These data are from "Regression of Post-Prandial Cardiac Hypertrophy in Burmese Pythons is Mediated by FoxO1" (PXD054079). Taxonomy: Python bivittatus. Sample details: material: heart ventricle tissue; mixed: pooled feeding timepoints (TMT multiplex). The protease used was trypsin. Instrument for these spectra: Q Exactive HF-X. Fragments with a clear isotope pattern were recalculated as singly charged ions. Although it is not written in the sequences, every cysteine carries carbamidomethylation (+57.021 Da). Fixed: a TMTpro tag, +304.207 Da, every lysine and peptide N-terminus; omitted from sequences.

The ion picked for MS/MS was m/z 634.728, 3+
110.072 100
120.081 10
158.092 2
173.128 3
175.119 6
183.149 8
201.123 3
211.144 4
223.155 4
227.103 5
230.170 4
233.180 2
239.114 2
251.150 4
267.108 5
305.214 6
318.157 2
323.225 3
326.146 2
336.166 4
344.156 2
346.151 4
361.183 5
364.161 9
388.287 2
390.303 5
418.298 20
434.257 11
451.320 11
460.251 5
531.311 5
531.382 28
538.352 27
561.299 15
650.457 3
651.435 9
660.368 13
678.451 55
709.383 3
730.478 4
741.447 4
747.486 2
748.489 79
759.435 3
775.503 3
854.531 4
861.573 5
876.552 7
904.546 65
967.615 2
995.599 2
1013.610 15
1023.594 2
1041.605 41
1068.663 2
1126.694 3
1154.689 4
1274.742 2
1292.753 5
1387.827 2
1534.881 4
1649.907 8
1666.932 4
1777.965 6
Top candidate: IIFPEHLPLSK, probability 99%
PTMs: only the fixed ones
Bonds covered: 10 of 10
Measured neutral mass: 1901.162 Da
Peaks accounted for: Imm-H at 110.072; Imm-F at 120.081; int. LS-CO at 173.128; int. LP-CO at 183.149; int. LS at 201.123; int. LP at 211.144; int. HL-CO at 223.155; int. PE at 227.103; int. EH-CO at 239.114; int. HL at 251.150; int. EH at 267.108; cleaved tag at 305.214; int. PEH-H2O at 346.151; int. PEH at 364.161; a1 at 390.303; b1 at 418.298; y1 at 451.320; b2 at 531.382; y2 at 538.352; a3 at 650.457; y3 at 651.435; b3 at 678.451; y4-H2O at 730.478; y4 at 748.489; b4 at 775.503; y5 at 861.573; a5 at 876.552; b5 at 904.546; a6 at 1013.610; b6-H2O at 1023.594; b6 at 1041.605; a7 at 1126.694; b7 at 1154.689